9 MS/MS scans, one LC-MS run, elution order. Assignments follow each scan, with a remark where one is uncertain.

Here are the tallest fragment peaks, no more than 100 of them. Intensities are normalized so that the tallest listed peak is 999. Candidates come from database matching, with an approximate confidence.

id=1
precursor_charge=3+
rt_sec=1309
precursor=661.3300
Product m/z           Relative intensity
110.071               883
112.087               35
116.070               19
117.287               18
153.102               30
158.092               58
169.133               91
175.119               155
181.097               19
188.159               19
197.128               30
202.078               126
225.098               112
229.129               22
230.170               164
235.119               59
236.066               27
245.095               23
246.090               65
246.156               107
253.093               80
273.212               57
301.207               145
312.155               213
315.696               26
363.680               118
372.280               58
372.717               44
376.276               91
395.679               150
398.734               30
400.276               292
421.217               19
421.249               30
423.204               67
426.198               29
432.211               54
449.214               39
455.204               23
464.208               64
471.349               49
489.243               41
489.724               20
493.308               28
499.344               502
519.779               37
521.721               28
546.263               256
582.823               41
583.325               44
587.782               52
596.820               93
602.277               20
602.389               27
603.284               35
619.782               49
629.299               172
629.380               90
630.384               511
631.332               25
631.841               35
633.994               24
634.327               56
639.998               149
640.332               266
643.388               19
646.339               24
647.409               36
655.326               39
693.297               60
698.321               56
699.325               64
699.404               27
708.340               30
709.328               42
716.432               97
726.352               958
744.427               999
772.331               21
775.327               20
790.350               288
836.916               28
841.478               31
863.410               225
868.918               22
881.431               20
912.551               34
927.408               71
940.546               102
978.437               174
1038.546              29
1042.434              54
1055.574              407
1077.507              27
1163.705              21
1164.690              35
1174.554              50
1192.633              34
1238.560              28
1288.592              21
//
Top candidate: (+229.16)-AVVMNPVDHPM(+15.99)GGGE(+14.02)GR
Reliability: 55%
Fragment annotation:
Imm-H	110.071
Imm-R-NH3	112.087
y1-NH3	158.092
int PV-CO	169.133
y1	175.119
int PV	197.128
int DH-CO	225.098
intact tag	230.170
int HP	235.119
int PM(+15.99)	245.095
int MN	246.090
int DH	253.093
a1	273.212
b1	301.207
int PVD	312.155
y8-CH4SO^2+	363.680
a2	372.280
y8^2+	395.679
b2	400.276
int NPVD	426.198
y9-CH4SO^2+	432.211
int PVDH	449.214
y9-H2O^2+	455.204
y9^2+	464.208
a3	471.349
y5	489.243
y10-CH4SO^2+	489.724
b3	499.344
y10^2+	521.721
y6	546.263
y12-CH4SO^2+	587.782
b9^2+	596.820
a4	602.389
y12^2+	619.782
y7-CH4SO	629.299
b4	630.384
precursor-CH4SO^3+	639.998
precursor-CH4SO^3+ isotope	640.332
precursor-H2O^3+	655.326
y7	693.297
a5	716.432
y8-CH4SO	726.352
b5	744.427
y8	790.350
b6	841.478
y9-CH4SO	863.410
a7	912.551
y9	927.408
b7	940.546
y10-CH4SO	978.437
b8-NH3	1038.546
y10	1042.434
b8	1055.574
y11-CH4SO	1077.507
y12-CH4SO	1174.554
b9	1192.633
y12	1238.560

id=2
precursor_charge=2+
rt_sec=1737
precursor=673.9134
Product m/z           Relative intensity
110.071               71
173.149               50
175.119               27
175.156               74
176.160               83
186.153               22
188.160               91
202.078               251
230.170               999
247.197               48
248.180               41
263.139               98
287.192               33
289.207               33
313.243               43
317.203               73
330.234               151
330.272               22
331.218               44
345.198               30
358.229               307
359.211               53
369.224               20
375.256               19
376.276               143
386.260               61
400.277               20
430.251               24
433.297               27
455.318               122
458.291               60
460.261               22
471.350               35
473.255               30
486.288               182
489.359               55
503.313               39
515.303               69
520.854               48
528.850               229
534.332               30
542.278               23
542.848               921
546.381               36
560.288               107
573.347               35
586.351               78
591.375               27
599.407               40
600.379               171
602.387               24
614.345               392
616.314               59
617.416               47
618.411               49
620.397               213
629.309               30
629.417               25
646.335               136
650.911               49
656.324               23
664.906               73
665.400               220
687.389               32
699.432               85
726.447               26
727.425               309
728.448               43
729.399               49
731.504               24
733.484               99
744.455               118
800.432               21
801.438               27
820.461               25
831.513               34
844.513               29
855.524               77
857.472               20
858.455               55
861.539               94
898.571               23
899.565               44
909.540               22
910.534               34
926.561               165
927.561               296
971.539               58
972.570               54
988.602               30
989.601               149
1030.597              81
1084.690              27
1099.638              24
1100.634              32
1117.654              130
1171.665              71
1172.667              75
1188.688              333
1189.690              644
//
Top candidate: (+229.16)-EAGEIAGLK(+229.16) with an M+1 precursor
Reliability: 80%
Fragment annotation:
intact tag	230.170
a1	331.218
b1	359.211
y1	376.276
b2	430.251
y2-H2O	471.350
y2	489.359
y3	546.381
y4-H2O	599.407
b4	616.314
y4	617.416
precursor-NH3^2+	664.906
b5	729.399
b6	800.432
b6 isotope	801.438

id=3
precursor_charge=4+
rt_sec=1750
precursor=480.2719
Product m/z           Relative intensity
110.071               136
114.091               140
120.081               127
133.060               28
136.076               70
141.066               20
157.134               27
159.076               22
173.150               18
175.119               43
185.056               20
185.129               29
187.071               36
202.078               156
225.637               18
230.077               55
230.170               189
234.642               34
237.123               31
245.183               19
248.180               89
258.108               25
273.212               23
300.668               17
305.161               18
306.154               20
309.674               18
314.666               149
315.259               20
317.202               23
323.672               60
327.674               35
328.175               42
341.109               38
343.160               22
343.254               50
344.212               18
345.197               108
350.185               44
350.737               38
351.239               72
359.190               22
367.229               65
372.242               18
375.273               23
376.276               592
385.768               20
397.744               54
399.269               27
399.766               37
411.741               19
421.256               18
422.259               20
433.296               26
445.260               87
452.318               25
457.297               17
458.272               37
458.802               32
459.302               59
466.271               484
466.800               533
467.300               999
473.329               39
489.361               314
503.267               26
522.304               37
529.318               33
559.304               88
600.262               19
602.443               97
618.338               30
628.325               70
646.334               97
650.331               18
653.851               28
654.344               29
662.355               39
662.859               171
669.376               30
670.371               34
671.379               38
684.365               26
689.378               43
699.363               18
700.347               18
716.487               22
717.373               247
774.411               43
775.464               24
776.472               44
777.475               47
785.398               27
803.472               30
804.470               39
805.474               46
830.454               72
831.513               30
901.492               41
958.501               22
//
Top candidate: (+229.16)-SQNSALAGEN(+0.98)NLLK(+229.16)
Reliability: 75%
Close rivals: (+229.16)-SQNSALAGENN(+0.98)LLK(+229.16) (10%)
Fragment annotation (first sequence):
intact tag	230.170
y2^2+	245.183
int AGE	258.108
b1	317.202
int N(+0.98)NL	343.160
y1	376.276
b2	445.260
y2	489.361
b3	559.304
y3	602.443
a4	618.338
b4-H2O	628.325
b4	646.334
y11-H2O^2+	671.379
a5	689.378
b5-H2O	699.363
b5-NH3	700.347
y4	716.487
b5	717.373
b6	830.454
y5	831.513
b7	901.492

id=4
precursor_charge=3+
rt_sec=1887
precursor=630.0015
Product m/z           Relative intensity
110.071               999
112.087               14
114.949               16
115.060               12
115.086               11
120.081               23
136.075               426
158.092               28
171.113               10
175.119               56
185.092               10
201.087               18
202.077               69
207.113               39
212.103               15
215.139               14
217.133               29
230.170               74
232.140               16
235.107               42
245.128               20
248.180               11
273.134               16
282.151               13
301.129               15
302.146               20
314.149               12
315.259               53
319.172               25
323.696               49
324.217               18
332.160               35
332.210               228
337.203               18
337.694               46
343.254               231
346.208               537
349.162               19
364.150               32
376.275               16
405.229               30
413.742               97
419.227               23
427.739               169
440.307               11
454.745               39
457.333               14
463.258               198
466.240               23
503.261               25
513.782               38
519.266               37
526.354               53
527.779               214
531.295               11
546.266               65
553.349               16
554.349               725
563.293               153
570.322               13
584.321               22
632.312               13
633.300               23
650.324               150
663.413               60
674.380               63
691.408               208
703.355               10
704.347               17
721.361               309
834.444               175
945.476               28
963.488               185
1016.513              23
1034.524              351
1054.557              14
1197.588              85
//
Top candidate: (+229.16)-IPNHYAEIASPFSGR
Reliability: 99%
Error: -0.8 ppm; Termini: one end was not made by the enzyme
Fragment annotation:
Imm-H	110.071
Imm-R-NH3	112.087
Imm-F	120.081
Imm-Y	136.075
y1-NH3	158.092
y1	175.119
int SP	185.092
int AE	201.087
int YA-CO	207.113
int PN	212.103
int PF-CO	217.133
intact tag	230.170
y2	232.140
int YA	235.107
int PF	245.128
int HY-CO	273.134
y5^2+	282.151
int HY	301.129
y3-NH3	302.146
int SPF-H2O	314.149
a1	315.259
y3	319.172
int SPF	332.160
b4-H2O^2+	337.203
b4-NH3^2+	337.694
b1	343.254
b4^2+	346.208
int PNH	349.162
int YAE	364.150
b5-NH3^2+	419.227
b5^2+	427.739
b2	440.307
b6-NH3^2+	454.745
b6^2+	463.258
y4	466.240
b7-NH3^2+	519.266
a3	526.354
b7^2+	527.779
y5-NH3	546.266
b3	554.349
y5	563.293
b8^2+	584.321
y6-H2O	632.312
y6-NH3	633.300
y6	650.324
a4	663.413
b4-NH3	674.380
b4	691.408
y7-H2O	703.355
y7	721.361
y8	834.444
y9-H2O	945.476
y9	963.488
y10-H2O	1016.513
y10	1034.524
b7	1054.557
y11	1197.588

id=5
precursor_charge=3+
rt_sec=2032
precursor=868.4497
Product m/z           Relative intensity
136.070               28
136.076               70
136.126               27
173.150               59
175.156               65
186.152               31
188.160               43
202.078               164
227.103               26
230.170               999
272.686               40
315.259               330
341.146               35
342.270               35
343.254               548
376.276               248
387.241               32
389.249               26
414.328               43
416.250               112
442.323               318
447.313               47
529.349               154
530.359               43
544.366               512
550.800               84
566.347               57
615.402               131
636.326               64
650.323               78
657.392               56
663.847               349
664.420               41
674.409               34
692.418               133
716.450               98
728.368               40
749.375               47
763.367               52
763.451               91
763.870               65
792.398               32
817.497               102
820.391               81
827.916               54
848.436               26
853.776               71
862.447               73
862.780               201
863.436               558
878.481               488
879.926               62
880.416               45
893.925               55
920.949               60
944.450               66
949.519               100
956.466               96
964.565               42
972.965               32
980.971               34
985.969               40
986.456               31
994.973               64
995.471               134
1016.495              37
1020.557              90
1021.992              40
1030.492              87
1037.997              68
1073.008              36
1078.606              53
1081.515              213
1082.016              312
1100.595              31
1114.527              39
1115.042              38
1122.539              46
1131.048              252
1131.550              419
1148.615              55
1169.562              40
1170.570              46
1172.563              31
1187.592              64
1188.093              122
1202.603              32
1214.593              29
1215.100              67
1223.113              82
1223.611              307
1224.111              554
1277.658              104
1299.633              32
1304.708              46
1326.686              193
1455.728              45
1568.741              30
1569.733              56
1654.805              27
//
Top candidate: (+229.16)-IVSYADAAQEPENFTTAPAK(+229.16) with a sodium ion in place of a proton (+21.982 Da); the site is not settled
Reliability: 90%
Fragment annotation:
Imm-Y	136.076
int EP	227.103
intact tag	230.170
y3^2+	272.686
a1	315.259
b1	343.254
y1	376.276
a2	414.328
b2	442.323
y2	447.313
b3	529.349
y3	544.366
y4	615.402
y10^2+	663.847
a4	664.420
b4-H2O	674.409
b4	692.418
y5	716.450
y11^2+	728.368
b5	763.451
y12^2+	792.398
y6	817.497
y13^2+	827.916
precursor-H2O^3+	862.447
precursor-NH3^3+	862.780
y14^2+	863.436
b6	878.481
y15^2+	920.949
b7	949.519
y16^2+	956.466
y7	964.565
b8	1020.557
y17^2+	1037.997
y18-NH3^2+	1073.008
y8	1078.606
y18^2+	1081.515
y18^2+ isotope	1082.016
y19-NH3^2+	1122.539
y19^2+	1131.048
y19^2+ isotope	1131.550
b9	1148.615
b10	1277.658
y10	1326.686
y11	1455.728

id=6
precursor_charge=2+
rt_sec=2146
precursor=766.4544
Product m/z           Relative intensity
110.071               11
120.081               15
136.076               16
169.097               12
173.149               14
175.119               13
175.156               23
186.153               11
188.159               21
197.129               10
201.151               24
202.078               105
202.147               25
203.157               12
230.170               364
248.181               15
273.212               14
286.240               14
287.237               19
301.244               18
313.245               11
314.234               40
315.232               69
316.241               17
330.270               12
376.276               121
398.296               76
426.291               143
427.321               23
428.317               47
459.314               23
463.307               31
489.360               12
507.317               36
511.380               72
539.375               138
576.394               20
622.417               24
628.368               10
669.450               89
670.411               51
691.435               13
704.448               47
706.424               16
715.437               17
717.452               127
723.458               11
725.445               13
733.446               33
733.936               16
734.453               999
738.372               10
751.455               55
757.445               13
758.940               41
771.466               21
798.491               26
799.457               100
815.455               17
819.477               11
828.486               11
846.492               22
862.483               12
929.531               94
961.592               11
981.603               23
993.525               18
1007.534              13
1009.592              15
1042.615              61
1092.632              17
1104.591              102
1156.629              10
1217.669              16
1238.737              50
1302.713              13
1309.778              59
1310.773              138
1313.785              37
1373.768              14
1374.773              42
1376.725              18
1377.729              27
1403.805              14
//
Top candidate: (+229.16)-PVIMEPIM(+15.99)K(+229.16)
Reliability: 70%
Close rivals: (+229.16)-PVIM(+15.99)EPIMK(+229.16) (30%)
Fragment annotation (first sequence):
intact tag	230.170
y1	376.276
a2	398.296
b2	426.291
y2-CH4SO	459.314
a3	511.380
b3	539.375
y4-CH4SO	669.450
b4	670.411
y4-H2O	715.437
y4	733.446
precursor-CH4SO^2+	734.453
precursor-H2O^2+	757.445
a5	771.466
y5-CH4SO	798.491
b5	799.457
y5	862.483
y6-CH4SO	929.531
a7	981.603
y6	993.525
b7	1009.592
y7-CH4SO	1042.615
b8-CH4SO	1092.632
b8	1156.629

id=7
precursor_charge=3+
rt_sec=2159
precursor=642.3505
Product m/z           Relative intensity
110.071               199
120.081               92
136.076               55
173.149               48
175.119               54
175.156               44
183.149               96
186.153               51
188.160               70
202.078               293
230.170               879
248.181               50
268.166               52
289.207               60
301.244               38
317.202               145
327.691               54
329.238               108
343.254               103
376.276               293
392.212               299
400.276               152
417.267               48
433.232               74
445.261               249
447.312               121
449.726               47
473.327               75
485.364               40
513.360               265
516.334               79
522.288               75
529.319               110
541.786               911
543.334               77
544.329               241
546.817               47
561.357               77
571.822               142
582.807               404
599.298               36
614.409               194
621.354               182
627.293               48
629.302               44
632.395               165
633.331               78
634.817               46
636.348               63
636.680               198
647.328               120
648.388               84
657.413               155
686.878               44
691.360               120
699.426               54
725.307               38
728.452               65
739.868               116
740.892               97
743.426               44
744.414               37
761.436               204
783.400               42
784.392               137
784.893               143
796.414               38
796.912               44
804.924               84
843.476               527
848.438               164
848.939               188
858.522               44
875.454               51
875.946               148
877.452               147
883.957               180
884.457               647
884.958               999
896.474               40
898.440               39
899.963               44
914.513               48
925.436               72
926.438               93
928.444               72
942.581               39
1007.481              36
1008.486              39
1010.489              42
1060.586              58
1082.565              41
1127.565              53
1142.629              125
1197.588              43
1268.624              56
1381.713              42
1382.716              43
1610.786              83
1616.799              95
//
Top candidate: (+229.16)-SQVLADALDEANAK(+229.16) + a sodium ion in place of a proton (+21.982 Da) (site open)
Reliability: 90%
Fragment annotation:
intact tag	230.170
a1	289.207
b1	317.202
y1	376.276
y5^2+	392.212
a2	417.267
b2	445.261
y2	447.312
y6^2+	449.726
a3	516.334
y8^2+	541.786
b3	544.329
y3	561.357
y9^2+	599.298
y4	632.395
y10^2+	634.817
precursor-H2O^3+	636.348
precursor-NH3^3+	636.680
b4	657.413
y11^2+	691.360
b5	728.452
y12^2+	740.892
y13-NH3^2+	796.414
y13-NH3^2+ isotope	796.912
y13^2+	804.924
b6	843.476
y6	898.440
b7	914.513
y8	1082.565
b9	1142.629
y9	1197.588
y10	1268.624
y11	1381.713
y11 isotope	1382.716

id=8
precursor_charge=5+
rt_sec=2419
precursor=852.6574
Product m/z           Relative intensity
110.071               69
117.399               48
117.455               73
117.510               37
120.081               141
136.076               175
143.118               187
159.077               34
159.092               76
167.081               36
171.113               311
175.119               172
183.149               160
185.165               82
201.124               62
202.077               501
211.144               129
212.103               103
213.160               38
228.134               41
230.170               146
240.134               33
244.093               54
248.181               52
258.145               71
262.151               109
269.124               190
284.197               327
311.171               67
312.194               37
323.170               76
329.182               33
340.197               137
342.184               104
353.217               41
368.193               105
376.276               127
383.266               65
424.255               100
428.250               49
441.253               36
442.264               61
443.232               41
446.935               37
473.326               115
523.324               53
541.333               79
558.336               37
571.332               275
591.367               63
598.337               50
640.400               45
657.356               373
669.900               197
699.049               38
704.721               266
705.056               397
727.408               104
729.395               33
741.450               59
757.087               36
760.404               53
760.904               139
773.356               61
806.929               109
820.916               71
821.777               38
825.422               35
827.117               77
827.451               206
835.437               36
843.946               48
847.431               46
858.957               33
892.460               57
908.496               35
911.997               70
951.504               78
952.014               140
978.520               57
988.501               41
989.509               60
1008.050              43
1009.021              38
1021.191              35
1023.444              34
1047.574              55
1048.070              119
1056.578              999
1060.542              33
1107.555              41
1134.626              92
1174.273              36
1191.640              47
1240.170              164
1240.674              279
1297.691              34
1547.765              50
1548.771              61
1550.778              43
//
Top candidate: AVLVSAVTPIMVQNENNPNGVPISVFDDIRNNTAK(+229.16)HR
Reliability: 80%
Close rivals: AVLVSAVTPLMVQNENNPNGVPISVFDDIRNNTAK(+229.16)HR (10%)
Fragment annotation (first sequence):
Imm-H	110.071
Imm-F	120.081
a2	143.118
b2	171.113
y1	175.119
intact tag	230.170
int VSA-H2O	240.134
int VSA	258.145
int PNG	269.124
b3	284.197
int TPI	312.194
int PIM	342.184
int PNGV	368.193
b4	383.266
int PIMV	441.253
int TPIM	443.232
y9^3+	446.935
b6-H2O	523.324
b6	541.333
b7	640.400
y9^2+	669.900
y16^3+	704.721
y16^3+ isotope	705.056
y10^2+	727.408
b8	741.450
y20^3+	827.117
y20^3+ isotope	827.451
y14^2+	951.504
y14^2+ isotope	952.014
y15^2+	1008.050
y16-H2O^2+	1047.574
y16-NH3^2+	1048.070
y16^2+	1056.578
y18^2+	1134.626
y19^2+	1191.640
y20^2+	1240.170
y20^2+ isotope	1240.674

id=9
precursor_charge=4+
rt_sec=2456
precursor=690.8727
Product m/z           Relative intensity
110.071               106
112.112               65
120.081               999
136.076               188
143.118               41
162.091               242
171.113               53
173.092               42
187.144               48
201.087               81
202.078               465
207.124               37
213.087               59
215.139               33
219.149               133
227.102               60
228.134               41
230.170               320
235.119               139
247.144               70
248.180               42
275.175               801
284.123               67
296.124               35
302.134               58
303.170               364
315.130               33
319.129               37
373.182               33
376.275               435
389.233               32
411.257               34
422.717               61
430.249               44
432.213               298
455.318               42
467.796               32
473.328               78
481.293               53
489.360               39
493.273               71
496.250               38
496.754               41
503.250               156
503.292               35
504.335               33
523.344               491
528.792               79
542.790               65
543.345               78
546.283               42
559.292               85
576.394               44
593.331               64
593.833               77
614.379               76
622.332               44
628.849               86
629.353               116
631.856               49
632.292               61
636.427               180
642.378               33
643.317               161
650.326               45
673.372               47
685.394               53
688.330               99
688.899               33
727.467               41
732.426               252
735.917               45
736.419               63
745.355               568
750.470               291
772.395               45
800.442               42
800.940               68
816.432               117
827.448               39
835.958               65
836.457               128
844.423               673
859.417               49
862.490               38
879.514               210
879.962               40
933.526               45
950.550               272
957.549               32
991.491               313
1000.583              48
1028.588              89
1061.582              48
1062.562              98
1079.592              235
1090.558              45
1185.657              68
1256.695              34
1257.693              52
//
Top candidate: (+229.16)-AEEEGVFVAETLAGQK(+229.16)PHINY
Reliability: 99%
Error: +2.9 ppm; Termini: one end was not made by the enzyme
Fragment annotation:
Imm-H	110.071
Imm-F	120.081
Imm-Y	136.076
intact tag	230.170
int AET-H2O	284.123
y2	296.124
int AET	302.134
b2	430.249
int GQK(+229.16)	543.345
b3	559.292
y8^2+	593.331
y8^2+ isotope	593.833
int AGQK(+229.16)	614.379
y9^2+	628.849
y9^2+ isotope	629.353
y5	643.317
y10^2+	685.394
b4	688.330
y11^2+	735.917
y11^2+ isotope	736.419
b5	745.355
y12^2+	800.442
y12^2+ isotope	800.940
a6	816.432
y13-NH3^2+	827.448
y13^2+	835.958
y13^2+ isotope	836.457
b6	844.423
b7	991.491
y6	1000.583
a8	1062.562
b8	1090.558
y8	1185.657
y9	1256.695

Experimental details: The biological material was derived from Chryseobacterium sp. P567. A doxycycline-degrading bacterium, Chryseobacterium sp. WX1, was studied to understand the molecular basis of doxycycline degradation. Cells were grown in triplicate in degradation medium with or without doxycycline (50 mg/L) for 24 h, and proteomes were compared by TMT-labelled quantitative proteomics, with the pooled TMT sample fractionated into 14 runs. The digest was prepared with trypsin. For these measurements the instrument was Orbitrap Exploris 480 and fragmentation was done by HCD.